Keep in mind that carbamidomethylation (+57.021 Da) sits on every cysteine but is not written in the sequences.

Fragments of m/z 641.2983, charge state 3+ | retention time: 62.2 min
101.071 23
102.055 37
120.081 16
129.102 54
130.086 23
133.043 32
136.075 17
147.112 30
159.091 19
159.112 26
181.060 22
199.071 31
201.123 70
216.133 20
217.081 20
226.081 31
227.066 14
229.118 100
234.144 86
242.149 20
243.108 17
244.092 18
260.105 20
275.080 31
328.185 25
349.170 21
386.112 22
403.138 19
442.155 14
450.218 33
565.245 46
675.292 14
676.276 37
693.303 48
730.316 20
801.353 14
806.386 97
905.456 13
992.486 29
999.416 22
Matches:
* VEVCNQAESVIQDTDSK (very high)
Mods: only the fixed ones; Monoisotopic mass: 1920.8735 Da; Precursor error: -0.2 ppm; Intensity explained: 86%; Bond coverage: 13 of 16; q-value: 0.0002; Observed mass: 1920.873 Da
Fragment ions: {"imm. Q": 101.07, "imm. E": 102.06, "y1-H2O": 129.10, "y1-NH3": 130.09, "imm. C(cam)": 133.04, "y1": 147.11, "internal-ES-H2O": 199.07, "a2": 201.12, "y2-H2O": 216.13, "internal-ES": 217.08, "b2": 229.12, "y2": 234.14, "internal-IQ": 242.15, "internal-NQ": 243.11, "internal-QD": 244.09, "internal-VC": 260.11, "internal-CN": 275.08, "b3": 328.19, "y3": 349.17, "internal-CNQ": 403.14, "y4": 450.22, "y5": 565.25, "y6-H2O": 675.29, "y6-NH3": 676.28, "y6": 693.30, "b6": 730.32, "b7": 801.35, "y7": 806.39, "y8": 905.46, "y9": 992.49, "b9-H2O": 999.42}

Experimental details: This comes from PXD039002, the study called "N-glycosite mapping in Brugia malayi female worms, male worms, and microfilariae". Taxonomy: Brugia malayi. Digestion enzyme: trypsin. Setup: Q Exactive, HCD.